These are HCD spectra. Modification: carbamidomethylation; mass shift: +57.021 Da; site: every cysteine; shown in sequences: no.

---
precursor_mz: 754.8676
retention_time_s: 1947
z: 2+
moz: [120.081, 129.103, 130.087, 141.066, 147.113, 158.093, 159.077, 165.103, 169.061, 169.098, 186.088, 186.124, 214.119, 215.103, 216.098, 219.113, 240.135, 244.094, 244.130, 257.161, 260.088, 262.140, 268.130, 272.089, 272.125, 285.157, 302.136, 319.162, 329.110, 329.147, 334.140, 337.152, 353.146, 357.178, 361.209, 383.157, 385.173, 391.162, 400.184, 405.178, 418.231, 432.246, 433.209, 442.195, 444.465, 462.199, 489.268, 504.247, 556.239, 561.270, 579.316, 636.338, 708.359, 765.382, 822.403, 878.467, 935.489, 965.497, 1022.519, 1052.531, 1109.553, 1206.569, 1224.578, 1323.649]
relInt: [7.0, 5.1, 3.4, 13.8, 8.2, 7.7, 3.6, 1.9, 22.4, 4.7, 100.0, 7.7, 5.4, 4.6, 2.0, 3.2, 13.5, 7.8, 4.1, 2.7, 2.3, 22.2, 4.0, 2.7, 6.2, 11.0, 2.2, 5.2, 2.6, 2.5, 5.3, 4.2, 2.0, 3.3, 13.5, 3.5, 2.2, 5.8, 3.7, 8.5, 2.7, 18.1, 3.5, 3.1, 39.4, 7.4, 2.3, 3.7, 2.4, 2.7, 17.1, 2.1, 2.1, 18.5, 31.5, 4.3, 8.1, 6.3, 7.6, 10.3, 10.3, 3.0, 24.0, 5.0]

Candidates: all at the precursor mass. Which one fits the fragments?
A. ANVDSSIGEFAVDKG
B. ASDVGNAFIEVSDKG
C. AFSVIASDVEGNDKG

Selected: A, ANVDSSIGEFAVDKG. Match counts for b and y ions: 14 for A, 3 for B and 3 for C.

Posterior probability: 99%
Fragment matches:
319.162 → y(3)
418.231 → y(4)
489.268 → y(5)
636.338 → y(6)
765.382 → y(7)
822.403 → y(8)
935.489 → y(9)
1022.519 → y(10)
1109.553 → y(11)
1224.578 → y(12)
1323.649 → y(13)
186.088 → b(2)
285.157 → b(3)
400.184 → b(4)
186.124 → y(2)-H2O
302.136 → y(3)-NH3
1206.569 → y(12)-H2O
169.061 → b(2)-NH3
268.130 → b(3)-NH3
383.157 → b(4)-NH3
556.239 → b(6)-H2O
158.093 → a(2)
257.161 → a(3)
214.119 → NV internal
215.103 → VD internal
219.113 → FA internal
244.130 → DK internal
329.147 → NVD internal
334.140 → GEF internal
405.178 → GEFA internal
433.209 → FAVD internal
120.081 → imm F